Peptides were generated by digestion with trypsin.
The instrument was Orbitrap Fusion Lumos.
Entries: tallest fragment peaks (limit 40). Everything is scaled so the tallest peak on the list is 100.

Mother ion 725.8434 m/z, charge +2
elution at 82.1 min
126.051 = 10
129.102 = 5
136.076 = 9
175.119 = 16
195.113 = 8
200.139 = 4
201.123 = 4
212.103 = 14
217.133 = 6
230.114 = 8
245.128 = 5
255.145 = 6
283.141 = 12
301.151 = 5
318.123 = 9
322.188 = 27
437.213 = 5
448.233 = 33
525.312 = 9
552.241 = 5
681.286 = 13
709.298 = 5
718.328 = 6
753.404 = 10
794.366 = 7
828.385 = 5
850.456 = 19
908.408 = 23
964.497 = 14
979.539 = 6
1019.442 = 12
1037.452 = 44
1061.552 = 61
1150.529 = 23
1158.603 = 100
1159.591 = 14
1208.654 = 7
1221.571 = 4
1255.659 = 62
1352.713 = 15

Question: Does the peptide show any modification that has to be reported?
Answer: Nope.

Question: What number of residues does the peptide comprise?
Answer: Length: 13 residues.

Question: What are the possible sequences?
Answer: AGTAIENIEDDFR [firm]

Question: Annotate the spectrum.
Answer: 175.119 y1; 212.103 b3-H2O; 230.114 b3; 283.141 b4-H2O; 301.151 b4; 322.188 y2; 437.213 y3; 552.241 y4; 681.286 y5; 794.366 y6; 908.408 y7; 1019.442 y8-H2O; 1037.452 y8; 1150.529 y9; 1221.571 y10

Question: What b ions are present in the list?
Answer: b3 and b4.

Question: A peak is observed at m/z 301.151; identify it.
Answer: That peak, m/z 301.151, is b4: the first 4 residues (AGTA), charge 1+.

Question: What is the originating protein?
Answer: Calponin-homology (CH) domain-containing protein (g.38959, A0A1B6F2Y8, Cuerna arida), residues 52 to 64.